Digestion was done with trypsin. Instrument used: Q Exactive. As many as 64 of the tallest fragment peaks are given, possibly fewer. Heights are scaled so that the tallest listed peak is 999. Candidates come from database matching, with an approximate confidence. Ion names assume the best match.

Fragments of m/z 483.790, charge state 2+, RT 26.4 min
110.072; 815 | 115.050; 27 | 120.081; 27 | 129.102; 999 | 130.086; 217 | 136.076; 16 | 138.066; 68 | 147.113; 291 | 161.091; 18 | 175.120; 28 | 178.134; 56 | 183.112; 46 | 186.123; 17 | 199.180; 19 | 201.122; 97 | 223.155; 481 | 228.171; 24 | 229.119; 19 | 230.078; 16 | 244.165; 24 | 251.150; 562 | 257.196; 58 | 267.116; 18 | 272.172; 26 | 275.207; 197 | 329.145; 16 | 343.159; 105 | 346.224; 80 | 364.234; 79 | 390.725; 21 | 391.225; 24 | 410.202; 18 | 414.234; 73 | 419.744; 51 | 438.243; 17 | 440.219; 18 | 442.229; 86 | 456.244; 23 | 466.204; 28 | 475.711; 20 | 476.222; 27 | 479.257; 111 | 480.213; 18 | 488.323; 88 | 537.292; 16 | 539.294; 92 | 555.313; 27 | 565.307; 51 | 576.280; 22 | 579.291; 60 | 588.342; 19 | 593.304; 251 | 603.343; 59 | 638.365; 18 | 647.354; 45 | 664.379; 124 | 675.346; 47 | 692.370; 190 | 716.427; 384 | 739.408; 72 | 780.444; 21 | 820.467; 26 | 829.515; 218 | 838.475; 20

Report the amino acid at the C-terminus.
It is lysine (K).

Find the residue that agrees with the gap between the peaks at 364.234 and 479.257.
Here the gap is 115.023, a match for aspartate (D) with its residue mass of 115.027.

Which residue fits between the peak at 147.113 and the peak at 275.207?
Spacing 128.094 -> lysine (K), residue mass 128.095.

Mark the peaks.
147.113 y(1)+ | 275.207 y(2)+ | 488.323 y(4)+ | 603.343 y(5)+ | 716.427 y(6)+ | 829.515 y(7)+ | 251.150 b(2)+ | 364.234 b(3)+ | 479.257 b(4)+ | 593.304 b(5)+ | 692.370 b(6)+ | 820.467 b(7)+ | 129.102 y(1)-H2O+ | 130.086 y(1)-NH3+ | 257.196 y(2)-H2O+ | 346.224 b(3)-H2O+ | 576.280 b(5)-NH3+ | 675.346 b(6)-NH3+ | 223.155 a(2)+ | 565.307 a(5)+ | 664.379 a(6)+ | 201.122 ID-CO internal | 228.171 VK internal | 229.119 ID internal | 230.078 DN internal | 329.145 DNV internal | 343.159 IDN internal | 442.229 IDNV internal | 456.244 LIDN internal | 110.072 immonium H

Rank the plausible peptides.
HLIDNVKK (confident, 99%)